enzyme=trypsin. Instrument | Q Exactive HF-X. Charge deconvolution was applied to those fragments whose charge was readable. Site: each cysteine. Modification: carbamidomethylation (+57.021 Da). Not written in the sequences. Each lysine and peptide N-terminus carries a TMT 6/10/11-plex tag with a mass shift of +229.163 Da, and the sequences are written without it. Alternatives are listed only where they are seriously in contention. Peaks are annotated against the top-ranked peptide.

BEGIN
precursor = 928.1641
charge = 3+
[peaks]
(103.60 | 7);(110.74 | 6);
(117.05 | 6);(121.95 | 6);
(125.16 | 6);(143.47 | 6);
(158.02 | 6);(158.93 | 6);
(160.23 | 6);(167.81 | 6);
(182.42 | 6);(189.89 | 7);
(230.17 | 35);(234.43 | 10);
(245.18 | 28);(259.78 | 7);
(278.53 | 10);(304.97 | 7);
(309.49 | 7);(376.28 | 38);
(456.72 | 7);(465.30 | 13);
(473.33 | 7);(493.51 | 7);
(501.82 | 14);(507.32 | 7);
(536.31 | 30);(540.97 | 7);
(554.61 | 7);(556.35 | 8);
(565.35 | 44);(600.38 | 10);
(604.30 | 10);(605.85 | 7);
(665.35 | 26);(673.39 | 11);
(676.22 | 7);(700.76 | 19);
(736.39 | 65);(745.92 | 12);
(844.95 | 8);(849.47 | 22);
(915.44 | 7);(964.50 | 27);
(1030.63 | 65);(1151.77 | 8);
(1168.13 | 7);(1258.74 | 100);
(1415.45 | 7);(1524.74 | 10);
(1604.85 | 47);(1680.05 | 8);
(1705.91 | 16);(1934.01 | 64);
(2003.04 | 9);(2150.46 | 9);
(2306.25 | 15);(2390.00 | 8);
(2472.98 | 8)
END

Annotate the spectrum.
376.28 -> y1, 536.31 -> y2, 665.35 -> y3, 736.39 -> y4, 849.47 -> y5, 964.50 -> y6, 1524.74 -> y12, 465.30 -> b4^2, 1030.63 -> b5, 565.35 -> b6^2, 1258.74 -> b7, 673.39 -> b8^2, 1604.85 -> b11, 1705.91 -> b12, 1934.01 -> b14, 556.35 -> b6-H2O^2, 844.95 -> b12-NH3^2, 230.17 -> whole tag

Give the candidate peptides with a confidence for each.
- KVNETVESGSDTLDLAECK [99%]

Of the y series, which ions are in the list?
y1, y2, y3, y4, y5, y6 and y12.

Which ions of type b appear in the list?
b4, b5, b6, b7, b8, b11, b12 and b14.

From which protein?
Leucine-rich repeat-containing protein 20 (LRRC20, Q8TCA0), residues 15 to 33.